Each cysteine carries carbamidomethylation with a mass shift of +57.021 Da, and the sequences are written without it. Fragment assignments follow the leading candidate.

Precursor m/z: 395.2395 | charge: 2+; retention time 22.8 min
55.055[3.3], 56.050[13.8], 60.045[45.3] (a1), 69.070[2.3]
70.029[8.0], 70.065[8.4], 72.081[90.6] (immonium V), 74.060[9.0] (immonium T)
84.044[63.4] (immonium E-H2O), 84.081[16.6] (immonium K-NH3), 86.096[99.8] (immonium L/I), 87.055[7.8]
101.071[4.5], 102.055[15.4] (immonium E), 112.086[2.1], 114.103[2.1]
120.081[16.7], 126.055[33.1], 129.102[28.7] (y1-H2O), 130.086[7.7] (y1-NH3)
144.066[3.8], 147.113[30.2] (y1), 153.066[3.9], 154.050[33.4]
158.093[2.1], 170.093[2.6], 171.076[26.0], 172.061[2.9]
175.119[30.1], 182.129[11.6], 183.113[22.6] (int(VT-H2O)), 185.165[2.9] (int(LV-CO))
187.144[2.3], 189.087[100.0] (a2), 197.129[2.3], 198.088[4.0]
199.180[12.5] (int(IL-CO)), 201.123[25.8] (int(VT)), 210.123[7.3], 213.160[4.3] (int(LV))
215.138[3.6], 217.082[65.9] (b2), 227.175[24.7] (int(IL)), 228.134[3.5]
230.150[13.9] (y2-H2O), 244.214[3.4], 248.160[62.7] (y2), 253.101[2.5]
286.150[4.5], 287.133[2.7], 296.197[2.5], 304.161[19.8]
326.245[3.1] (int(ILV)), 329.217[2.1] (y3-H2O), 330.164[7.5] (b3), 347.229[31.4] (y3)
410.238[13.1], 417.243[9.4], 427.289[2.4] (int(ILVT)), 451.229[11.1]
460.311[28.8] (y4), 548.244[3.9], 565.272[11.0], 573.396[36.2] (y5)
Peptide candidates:
  SEILVTK: high, 95%
Chemical formula: C35H64N8O12 | Calculated mass: 788.4644 Da | Error: +0.1 ppm | Cleavages seen: 5 of 6 | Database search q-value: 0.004 | Measured neutral mass: 788.464 Da | Stretches of unproven order: S1-E2

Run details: Sample details: organism: Helicobacter pylori. Protease used: trypsin.